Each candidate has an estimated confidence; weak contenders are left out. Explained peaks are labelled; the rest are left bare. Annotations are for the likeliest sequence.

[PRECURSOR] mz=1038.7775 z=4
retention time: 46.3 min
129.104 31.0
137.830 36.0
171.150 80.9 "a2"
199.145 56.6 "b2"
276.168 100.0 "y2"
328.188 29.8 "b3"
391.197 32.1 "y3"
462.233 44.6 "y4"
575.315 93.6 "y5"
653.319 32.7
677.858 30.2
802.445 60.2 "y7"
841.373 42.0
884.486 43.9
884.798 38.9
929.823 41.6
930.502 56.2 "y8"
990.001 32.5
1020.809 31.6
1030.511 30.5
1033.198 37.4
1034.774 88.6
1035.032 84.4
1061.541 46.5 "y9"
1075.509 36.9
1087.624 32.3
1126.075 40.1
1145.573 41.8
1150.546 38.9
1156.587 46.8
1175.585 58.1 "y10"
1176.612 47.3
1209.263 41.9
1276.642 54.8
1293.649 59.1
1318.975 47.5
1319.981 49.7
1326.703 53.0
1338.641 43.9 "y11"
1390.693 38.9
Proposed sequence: VVEAEAEVPRAMAEALRQGKLGVMDYYNMQNLLADTR
Probability correct: 0.90
PTMs: none | Calculated monoisotopic mass: 4151.0602 Da | Intensity explained: 36% | Precursor neutral mass: 4151.081 Da | Stretches of unproven order: A4-Y26, N31-L32, T36-R37

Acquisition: The sample material stems from Desulfofundulus sp. TPOSR. Sample details: strain: TPOSR (DSM 110707); genome: GCF_011393055.1; material: cells; treatment: lactate (20 mM) as electron donor; time: mid-exponential phase. The digesting enzyme was trypsin. The instrument was Orbitrap Exploris 480, and the fragmentation method was HCD.